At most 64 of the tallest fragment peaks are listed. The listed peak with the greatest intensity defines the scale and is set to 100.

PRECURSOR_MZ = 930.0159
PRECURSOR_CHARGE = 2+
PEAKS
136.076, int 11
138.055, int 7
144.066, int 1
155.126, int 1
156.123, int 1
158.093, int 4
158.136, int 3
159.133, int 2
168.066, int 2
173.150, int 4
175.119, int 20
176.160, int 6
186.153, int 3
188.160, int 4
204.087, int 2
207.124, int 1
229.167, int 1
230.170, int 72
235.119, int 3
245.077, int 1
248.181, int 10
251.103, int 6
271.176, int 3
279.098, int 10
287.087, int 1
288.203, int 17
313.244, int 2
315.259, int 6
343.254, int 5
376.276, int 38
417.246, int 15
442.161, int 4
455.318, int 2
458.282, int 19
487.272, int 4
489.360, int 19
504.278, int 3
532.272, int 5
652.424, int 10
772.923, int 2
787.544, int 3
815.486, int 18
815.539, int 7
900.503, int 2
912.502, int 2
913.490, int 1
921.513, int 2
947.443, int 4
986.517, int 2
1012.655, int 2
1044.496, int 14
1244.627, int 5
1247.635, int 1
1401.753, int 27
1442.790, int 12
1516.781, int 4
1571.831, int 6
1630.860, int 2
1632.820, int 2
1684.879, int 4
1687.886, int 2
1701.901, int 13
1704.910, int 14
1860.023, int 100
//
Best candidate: (tmt)-IDK(tmt)PGAASEDELR
Confidence: confident, 99%
Runners-up: none
Elemental formula: C74[13C]8H137N19[15N]2O27; Intensity explained: 42%; Residues the ladder does not order: G5-E9
Matched peaks:
| m/z | ion |
|---|---|
| 158.093 | y1-NH3 |
| 175.119 | y1 |
| 230.170 | cleaved tag |
| 271.176 | y2-NH3 |
| 288.203 | y2 |
| 315.259 | a1 |
| 343.254 | b1 |
| 417.246 | y3 |
| 458.282 | b2 |
| 532.272 | y4 |
| 787.544 | a3 |
| 815.539 | b3 |
| 947.443 | y9 |
| 1044.496 | y10 |
| 1401.753 | y11 |
| 1442.790 | b10 |
| 1516.781 | y12 |
| 1571.831 | b11 |

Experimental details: Experimental condition: organism: Eulimnogammarus cyaneus; material: whole body; mixed conditions: heat shock (24.6 °C, 24 h), control 6 °C before and after exposition, pooled reference. Enzyme: trypsin. MS/MS acquired on Q Exactive. Note that fragments of known charge are reported as if singly charged.